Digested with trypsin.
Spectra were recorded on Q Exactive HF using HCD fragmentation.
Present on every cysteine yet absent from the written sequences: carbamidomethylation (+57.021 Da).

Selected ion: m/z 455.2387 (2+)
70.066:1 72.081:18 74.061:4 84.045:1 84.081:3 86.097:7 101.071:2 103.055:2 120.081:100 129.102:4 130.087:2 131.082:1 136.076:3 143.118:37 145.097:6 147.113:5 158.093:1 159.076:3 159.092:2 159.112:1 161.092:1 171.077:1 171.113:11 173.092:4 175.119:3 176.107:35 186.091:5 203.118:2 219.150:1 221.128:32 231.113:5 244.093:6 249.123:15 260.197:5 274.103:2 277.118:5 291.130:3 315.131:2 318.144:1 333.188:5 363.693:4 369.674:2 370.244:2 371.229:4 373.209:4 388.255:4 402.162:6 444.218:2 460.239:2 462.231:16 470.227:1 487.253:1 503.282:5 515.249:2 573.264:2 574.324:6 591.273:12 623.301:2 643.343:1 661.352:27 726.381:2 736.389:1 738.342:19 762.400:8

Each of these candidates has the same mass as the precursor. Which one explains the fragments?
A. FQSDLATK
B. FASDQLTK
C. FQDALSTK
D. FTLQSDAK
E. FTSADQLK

Answer: E

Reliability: 99%
Explained peaks: {"imm(T)": 74.061, "imm(Q-NH3)": 84.045, "imm(K-NH3)": 84.081, "imm(L/I)": 86.097, "imm(Q)": 101.071, "imm(F)": 120.081, "y1-H2O": 129.102, "y1-NH3": 130.087, "SA-CO internal": 131.082, "y1": 147.113, "SA internal": 159.076, "a2": 221.128, "b2-H2O": 231.113, "DQ internal": 244.093, "b2": 249.123, "y2": 260.197, "SAD internal": 274.103, "ADQ internal": 315.131, "b3-H2O": 318.144, "y3-H2O": 370.244, "y3-NH3": 371.229, "y3": 388.255, "SADQ internal": 402.162, "y4": 503.282, "y5": 574.324, "y6-H2O": 643.343, "y6": 661.352, "y7": 762.400}
Apparently also in the isolation window: TAIYSPEK (2+), giving b2 173.092, y3 373.209, y4 460.239, y5 623.301, y6 736.389